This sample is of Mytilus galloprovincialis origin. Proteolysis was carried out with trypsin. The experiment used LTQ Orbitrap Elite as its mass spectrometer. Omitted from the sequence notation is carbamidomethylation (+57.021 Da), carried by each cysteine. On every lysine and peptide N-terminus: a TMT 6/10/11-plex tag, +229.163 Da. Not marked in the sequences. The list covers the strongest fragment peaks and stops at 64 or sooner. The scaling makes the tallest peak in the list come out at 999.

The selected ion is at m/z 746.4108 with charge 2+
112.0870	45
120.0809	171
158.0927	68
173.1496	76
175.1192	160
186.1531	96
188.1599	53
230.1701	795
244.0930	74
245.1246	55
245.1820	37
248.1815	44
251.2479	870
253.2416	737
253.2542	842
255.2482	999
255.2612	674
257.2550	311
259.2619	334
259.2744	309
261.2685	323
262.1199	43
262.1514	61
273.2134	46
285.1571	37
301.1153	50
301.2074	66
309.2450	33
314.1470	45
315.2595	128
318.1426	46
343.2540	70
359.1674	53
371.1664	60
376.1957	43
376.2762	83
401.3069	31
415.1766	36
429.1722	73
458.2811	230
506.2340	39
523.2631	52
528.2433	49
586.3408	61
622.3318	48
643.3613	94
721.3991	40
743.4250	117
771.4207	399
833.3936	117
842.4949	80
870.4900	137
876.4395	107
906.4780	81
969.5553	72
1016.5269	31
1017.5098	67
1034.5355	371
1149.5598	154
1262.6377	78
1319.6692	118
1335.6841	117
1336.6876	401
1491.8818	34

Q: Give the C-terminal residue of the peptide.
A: Arginine, symbol R.

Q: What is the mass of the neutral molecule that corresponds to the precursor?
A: 1490.807 Da; that is (m/z − 1.00728) times 2.

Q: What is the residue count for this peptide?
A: 11 residues long.

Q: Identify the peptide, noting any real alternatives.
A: IDQGQVVFNSR - secure, 99%

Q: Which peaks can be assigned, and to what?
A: 230.1701 (cleaved tag), 771.4207 (b5), 1034.5355 (y9), 458.2811 (b2), 120.0809 (Imm-F), 175.1192 (y1), 1149.5598 (y10), 870.4900 (b6), 315.2595 (a1), 743.4250 (a5), 643.3613 (b4), 906.4780 (y8), 842.4949 (a6), 429.1722 (DQGQ internal), 969.5553 (b7), 343.2540 (b1), 158.0927 (y1-NH3), 1017.5098 (y9-NH3), 586.3408 (b3), 262.1514 (y2), 245.1246 (y2-NH3), 359.1674 (y3-NH3), 523.2631 (y4), 301.1153 (DQG internal), 622.3318 (y5), 112.0870 (Imm-R-NH3), 314.1470 (QGQ internal), 376.1957 (y3), 721.3991 (y6), 506.2340 (y4-NH3), 285.1571 (GQV internal), 1016.5269 (y9-H2O)

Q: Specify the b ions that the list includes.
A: b1, b2, b3, b4, b5, b6 and b7.

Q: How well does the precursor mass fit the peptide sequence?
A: With a calculated m/z of 746.4095, the error comes to +1.8 ppm.

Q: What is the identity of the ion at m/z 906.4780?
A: The ion y8 accounts for m/z 906.4780: the last 8 residues (GQVVFNSR), charge 1+.